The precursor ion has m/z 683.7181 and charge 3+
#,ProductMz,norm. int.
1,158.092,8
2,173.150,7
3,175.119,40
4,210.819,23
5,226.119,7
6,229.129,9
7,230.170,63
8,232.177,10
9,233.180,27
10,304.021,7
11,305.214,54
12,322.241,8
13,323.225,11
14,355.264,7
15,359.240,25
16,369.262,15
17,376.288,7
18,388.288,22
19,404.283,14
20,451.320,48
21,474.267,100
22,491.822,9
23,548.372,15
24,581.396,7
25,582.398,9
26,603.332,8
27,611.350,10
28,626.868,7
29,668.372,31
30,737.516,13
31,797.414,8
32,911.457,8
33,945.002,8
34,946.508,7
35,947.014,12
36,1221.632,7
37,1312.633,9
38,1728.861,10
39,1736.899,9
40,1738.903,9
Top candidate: (+304.21)-K(+304.21)LC(+57.02)QNEGC(+57.02)K(+304.21) [very high]
Mods: a TMTpro tag on the N-terminus, a TMTpro tag on K1, carbamidomethylation on C3, carbamidomethylation on C8 and a TMTpro tag on K9 | Chemical formula: C68[13C]21H152N18[15N]6O25S2 | Calculated mass: 2048.1329 Da | Precursor error: -0.2 ppm | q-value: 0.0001 | Species: Rattus norvegicus | Neutral mass: 2048.132 Da | Residues whose order the peaks leave open: L2-Q4
Assigned peaks: whole tag (305.214) | b1^2 (369.262) | y1 (451.320) | y2 (611.350) | b5^2 (626.868) | y3 (668.372) | b1 (737.516) | y4 (797.414) | y5 (911.457) | y8 (1312.633)

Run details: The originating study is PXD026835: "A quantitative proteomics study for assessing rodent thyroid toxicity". The sample analysed here came from Rattus norvegicus. Sample details: strain: Wistar (RjHan:WI), male; material: liver; fraction: 2. The proteins were cleaved with trypsin. The fragmentation method was HCD, and the measurements were made on Q Exactive HF.